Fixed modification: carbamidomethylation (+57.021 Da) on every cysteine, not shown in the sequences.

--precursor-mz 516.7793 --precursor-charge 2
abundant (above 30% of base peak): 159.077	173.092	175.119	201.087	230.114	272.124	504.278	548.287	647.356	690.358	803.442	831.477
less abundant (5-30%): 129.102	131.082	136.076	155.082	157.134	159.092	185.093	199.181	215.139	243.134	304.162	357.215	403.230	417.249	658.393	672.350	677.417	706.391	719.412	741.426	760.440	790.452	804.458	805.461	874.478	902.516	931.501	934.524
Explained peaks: y1 +R 175.119, y2 +E 304.162, y3 +V 403.230, y4 +T 504.278, y5 +W 690.358, y6 +L 803.442, y7 +A 874.478, y8 +G 931.501, b2 +TG 159.077, b3 +A 230.114, y5-H2O 672.350, a2 131.082, imm(W) 159.092
Rank 1: TGALWTVER
Chance of being right: 99%
Mods: none; Formula: C46H73N13O14; Calculated mass: 1031.5400 Da; Precursor error: +3.9 ppm; Explained intensity: 42%; Bonds covered: 8 of 8; Neutral mass: 1031.544 Da
Probable second peptide in the scan: AEAIVMLER, charge 2, m/z 516.28; its peaks: b2 201.087, b3 272.124, y3 417.249, y4 548.287, y5 647.356, y6 760.440, y7 831.477

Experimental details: The specimen is from Moorella thermoacetica ATCC 39073. Conditions of this sample: strain: ATCC 39073. The protease here was trypsin. The instrument was Orbitrap Fusion Lumos, and the fragmentation method was HCD.